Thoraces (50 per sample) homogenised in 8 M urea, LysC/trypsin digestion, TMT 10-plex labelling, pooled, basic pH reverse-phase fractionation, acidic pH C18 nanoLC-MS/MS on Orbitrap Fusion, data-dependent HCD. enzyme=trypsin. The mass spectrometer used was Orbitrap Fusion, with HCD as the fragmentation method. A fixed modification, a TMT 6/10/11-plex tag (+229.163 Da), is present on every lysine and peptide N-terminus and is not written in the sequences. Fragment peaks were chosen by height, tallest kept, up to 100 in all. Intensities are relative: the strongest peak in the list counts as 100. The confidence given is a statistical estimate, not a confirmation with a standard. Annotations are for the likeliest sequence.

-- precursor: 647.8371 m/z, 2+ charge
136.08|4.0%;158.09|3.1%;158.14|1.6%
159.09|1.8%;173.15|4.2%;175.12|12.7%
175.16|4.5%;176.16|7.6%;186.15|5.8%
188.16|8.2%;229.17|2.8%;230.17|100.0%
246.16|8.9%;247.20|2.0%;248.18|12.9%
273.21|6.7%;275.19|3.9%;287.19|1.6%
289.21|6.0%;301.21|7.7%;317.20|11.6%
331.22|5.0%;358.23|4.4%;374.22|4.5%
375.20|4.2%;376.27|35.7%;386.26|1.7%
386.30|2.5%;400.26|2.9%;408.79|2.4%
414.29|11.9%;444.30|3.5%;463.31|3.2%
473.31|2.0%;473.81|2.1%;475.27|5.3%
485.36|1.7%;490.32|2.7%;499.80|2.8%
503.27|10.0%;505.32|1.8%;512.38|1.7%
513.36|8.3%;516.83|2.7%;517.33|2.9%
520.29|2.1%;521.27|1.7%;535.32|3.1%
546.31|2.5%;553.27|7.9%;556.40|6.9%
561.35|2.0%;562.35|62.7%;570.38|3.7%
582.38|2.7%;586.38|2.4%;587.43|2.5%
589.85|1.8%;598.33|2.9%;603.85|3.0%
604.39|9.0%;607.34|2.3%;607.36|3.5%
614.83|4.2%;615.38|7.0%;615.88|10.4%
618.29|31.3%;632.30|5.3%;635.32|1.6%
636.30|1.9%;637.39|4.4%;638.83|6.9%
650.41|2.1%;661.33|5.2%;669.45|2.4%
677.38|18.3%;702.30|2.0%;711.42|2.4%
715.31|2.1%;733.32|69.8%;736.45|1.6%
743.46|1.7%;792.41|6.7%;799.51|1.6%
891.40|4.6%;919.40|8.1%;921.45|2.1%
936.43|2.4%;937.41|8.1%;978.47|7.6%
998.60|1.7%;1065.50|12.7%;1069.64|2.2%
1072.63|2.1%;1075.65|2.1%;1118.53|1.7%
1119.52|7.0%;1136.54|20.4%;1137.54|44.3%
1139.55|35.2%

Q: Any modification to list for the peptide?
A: No, none to report.

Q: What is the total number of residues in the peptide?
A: Residues: 7.

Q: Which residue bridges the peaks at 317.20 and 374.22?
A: Peak-to-peak difference 57.02; matches glycine (G), residue mass 57.02.

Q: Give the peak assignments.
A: 376.27 = y1 +K; 562.35 = y2 +W; 677.38 = y3 +D; 792.41 = y4 +D; 921.45 = y5 +E; 978.47 = y6 +G; 317.20 = b1 +S; 374.22 = b2 +G; 503.27 = b3 +E; 618.29 = b4 +D; 733.32 = b5 +D; 919.40 = b6 +W; 715.31 = b5-H2O; 289.21 = a1; 475.27 = a3; 891.40 = a6; 638.83 = precursor-H2O²⁺; 159.09 = imm. W; 230.17 = tag ion

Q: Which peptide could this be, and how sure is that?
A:
#1 SGEDDWK (confidence 99%)

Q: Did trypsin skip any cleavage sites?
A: No site was missed.

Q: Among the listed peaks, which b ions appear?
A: b1, b2, b3, b4, b5 and b6.

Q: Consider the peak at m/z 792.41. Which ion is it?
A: That's y4 at m/z 792.41, in other words the last 4 residues (DDWK), charge 1+.